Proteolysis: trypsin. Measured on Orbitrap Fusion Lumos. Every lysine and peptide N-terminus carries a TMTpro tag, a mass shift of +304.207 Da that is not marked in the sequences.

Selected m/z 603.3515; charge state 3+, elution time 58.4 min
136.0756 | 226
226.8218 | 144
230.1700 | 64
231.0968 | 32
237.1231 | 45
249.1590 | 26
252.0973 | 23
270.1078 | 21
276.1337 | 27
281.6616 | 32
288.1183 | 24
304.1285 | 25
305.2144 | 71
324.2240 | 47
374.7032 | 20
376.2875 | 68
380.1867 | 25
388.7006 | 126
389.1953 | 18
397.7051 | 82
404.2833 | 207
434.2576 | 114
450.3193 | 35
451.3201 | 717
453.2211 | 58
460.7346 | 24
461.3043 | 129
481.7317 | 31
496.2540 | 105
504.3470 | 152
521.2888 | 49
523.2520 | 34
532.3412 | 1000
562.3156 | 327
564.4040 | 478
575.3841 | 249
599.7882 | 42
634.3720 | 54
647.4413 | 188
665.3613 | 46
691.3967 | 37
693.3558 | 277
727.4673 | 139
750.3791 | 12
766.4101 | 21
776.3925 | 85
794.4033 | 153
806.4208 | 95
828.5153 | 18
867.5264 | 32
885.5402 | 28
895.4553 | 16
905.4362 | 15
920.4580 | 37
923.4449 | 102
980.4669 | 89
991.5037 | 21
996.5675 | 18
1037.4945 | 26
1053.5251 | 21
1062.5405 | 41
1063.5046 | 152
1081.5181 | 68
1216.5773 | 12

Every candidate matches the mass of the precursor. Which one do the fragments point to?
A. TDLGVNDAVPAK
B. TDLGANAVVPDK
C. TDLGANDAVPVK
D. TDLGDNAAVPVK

The answer is TDLGDNAAVPVK, option D. Number of matched b and y ions: 4 for A, 4 for B, 8 for C and 10 for D.

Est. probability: 99%
Assignments: y1 at 451.3201, y3 at 647.4413, b5 at 806.4208, intact tag at 305.2144, b3 at 634.3720, b2 at 521.2888, y3^2+ at 324.2240, b8 at 1062.5405, b4 at 691.3967, b6 at 920.4580, b7 at 991.5037